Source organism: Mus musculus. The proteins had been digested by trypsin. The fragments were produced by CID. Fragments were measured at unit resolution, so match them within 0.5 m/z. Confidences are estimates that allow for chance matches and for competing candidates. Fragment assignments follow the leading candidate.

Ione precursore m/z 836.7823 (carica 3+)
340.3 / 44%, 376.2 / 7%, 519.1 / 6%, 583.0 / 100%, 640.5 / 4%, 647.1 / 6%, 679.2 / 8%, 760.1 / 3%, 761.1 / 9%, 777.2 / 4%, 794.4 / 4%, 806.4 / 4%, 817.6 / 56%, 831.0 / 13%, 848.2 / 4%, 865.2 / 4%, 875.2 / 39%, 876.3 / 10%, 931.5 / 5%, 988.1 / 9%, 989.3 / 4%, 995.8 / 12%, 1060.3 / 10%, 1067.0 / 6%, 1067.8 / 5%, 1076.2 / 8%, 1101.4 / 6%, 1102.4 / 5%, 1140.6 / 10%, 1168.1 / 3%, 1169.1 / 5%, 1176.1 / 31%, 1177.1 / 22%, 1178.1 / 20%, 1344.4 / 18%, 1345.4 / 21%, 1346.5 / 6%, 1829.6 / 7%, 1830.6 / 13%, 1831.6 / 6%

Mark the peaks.
y3++ at 340.3, y1 at 376.2, b2 at 519.1, y7++ at 583.0, y8++ at 640.5, b3 at 647.1, y3 at 679.2, b4 at 760.1, y10++ at 761.1, y4-NH3 at 777.2, y4 at 794.4, y11++ at 817.6, y5-NH3 at 848.2, y5 at 865.2, b5 at 875.2, b5 isotope at 876.3, y13++ at 931.5, y14++ at 995.8, y15++ at 1060.3, b15++ at 1067.0, b7 at 1101.4, b7 isotope at 1102.4, b9 at 1344.4, b13 at 1829.6

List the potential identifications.
(tmt)-C(cam)EQLDLLQDWLADFRK(tmt) - 99%

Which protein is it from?
Sphingomyelin phosphodiesterase 3 (Smpd3, Q9JJY3), residues 471 to 486.

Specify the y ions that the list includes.
y1, y3, y4, y5, y7, y8, y10, y11, y13, y14 and y15.

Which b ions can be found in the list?
b2, b3, b4, b5, b7, b9, b13 and b15.

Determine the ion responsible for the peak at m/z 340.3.
The ion y3++ gives the peak at m/z 340.3; it corresponds to the last 3 residues (FRK), charge 2+.